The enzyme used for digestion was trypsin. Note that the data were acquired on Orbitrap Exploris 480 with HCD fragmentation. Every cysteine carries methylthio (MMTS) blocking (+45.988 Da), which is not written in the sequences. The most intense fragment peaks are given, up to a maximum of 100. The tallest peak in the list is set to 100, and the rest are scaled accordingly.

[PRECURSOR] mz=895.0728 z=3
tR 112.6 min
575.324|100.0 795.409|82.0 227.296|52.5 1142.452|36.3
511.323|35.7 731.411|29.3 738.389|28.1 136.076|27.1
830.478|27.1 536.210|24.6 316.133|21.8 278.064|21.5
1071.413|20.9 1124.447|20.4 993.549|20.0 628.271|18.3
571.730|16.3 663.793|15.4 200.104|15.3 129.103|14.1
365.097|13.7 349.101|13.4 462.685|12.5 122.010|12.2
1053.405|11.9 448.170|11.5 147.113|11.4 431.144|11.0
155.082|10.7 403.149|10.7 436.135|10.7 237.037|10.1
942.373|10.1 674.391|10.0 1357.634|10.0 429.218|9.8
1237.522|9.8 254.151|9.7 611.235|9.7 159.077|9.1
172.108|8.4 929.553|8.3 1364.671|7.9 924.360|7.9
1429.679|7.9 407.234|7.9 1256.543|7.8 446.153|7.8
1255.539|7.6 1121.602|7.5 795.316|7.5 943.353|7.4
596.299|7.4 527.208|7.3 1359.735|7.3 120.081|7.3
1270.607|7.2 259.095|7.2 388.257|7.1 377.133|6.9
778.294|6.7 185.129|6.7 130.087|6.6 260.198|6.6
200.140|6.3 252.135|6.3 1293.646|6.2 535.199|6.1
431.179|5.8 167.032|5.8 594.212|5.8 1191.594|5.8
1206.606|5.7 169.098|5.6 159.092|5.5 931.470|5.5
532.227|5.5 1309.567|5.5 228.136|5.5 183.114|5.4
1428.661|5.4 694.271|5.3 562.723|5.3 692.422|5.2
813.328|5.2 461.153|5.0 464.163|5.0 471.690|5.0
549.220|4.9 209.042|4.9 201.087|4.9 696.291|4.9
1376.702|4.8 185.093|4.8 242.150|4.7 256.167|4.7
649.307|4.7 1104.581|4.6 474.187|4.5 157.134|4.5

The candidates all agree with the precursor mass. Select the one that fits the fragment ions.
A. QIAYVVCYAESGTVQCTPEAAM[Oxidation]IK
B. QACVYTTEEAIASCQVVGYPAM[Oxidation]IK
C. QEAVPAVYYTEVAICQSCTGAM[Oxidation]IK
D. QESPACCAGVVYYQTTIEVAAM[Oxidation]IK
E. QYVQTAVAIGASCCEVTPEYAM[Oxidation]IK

Answer: B (QACVYTTEEAIASCQVVGYPAM[Oxidation]IK). The counts of b and y ions that match are 6 for A, 20 for B, 4 for C, 3 for D and 3 for E.

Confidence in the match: very high, 99%
Identified fragments:
y1 147.113
y2 260.198
y3 407.234
y5 575.324
y6 738.389
y7 795.409
y9 993.549
y10 1121.602
y11 1270.607
y12 1357.634
y13 1428.661
b2 200.104
b3 349.101
b4 448.170
b5 611.235
b7 813.328
b8 942.373
b9 1071.413
b10 1142.452
b11 1255.539
y1-H2O 129.103
y1-NH3 130.087
y5-CH4SO 511.323
y6-CH4SO 674.391
y7-CH4SO 731.411
y8-CH4SO 830.478
y9-CH4SO 929.553
y10-NH3 1104.581
y11-CH4SO 1206.606
y12-CH4SO 1293.646
y13-CH4SO 1364.671
b4-NH3 431.144
b5-NH3 594.212
b6-H2O 694.271
b7-H2O 795.316
b8-H2O 924.360
b9-H2O 1053.405
b10-H2O 1124.447
b11-H2O 1237.522
a2 172.108
int. AI-CO 157.134
int. AS 159.077
int. PA 169.098
int. AI 185.129
int. QV-CO 200.140
int. EA 201.087
int. SC-CO 209.042
int. QV 228.136
int. SC 237.037
int. AIA 256.167
int. EE 259.095
int. CQ 278.064
int. PAM[Oxidation] 316.133
int. SCQ 365.097
int. CQV 377.133
int. PAM[Oxidation]I 429.218
int. TEEA 431.179
int. ASCQ 436.135
int. SCQV 464.163
imm. Y 136.076
b11 M+1 1256.543